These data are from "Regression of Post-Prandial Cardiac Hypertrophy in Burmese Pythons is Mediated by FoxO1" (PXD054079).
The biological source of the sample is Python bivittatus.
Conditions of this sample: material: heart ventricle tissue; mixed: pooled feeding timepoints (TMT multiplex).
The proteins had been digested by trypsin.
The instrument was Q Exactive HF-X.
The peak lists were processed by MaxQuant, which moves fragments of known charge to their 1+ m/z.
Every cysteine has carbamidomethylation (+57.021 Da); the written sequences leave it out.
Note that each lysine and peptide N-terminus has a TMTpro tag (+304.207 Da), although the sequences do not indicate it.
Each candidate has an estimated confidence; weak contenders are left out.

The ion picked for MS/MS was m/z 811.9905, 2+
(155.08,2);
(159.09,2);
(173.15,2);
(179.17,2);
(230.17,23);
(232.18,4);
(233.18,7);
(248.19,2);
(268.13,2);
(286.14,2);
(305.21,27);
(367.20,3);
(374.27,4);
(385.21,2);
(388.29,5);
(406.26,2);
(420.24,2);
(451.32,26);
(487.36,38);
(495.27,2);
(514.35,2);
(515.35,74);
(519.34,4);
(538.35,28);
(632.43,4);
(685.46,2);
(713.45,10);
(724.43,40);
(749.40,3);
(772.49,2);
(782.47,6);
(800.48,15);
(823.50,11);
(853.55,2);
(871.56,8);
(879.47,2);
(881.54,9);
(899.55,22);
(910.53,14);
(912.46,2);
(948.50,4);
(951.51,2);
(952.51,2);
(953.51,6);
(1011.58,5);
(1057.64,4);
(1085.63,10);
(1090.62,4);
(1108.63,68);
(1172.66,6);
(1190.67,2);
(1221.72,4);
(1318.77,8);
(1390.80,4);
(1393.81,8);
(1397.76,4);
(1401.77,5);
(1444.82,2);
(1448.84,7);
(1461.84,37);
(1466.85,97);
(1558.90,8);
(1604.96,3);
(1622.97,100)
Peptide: PLPTSVWSK
Certainty: 99%
PTMs: only the fixed ones | Elemental formula: C64[13C]14H125N13[15N]4O19 | Calculated monoisotopic mass: 1621.9689 Da | Error: -1.5 ppm | Matched intensity: 67% | Bonds covered: 8 of 8 | Organism: Python bivittatus | Neutral mass: 1621.966 Da
Peak assignments: 1622.97 precursor, 515.35 b2, 1108.63 y7, 724.43 y3, 487.36 a2, 538.35 y2, 305.21 tag ion, 451.32 y1, 899.55 b6, 800.48 b5, 910.53 y5, 823.50 y4, 1085.63 b7, 713.45 b4, 881.54 b6-H2O, 871.56 a6, 782.47 b5-H2O, 1172.66 b8, 1011.58 y6, 1090.62 y7-H2O, 374.27 a1, 1221.72 y8, 1057.64 a7, 159.09 W immonium, 385.21 internal PTSV, 772.49 a5, 268.13 internal PTS-H2O, 286.14 internal PTS, 685.46 a4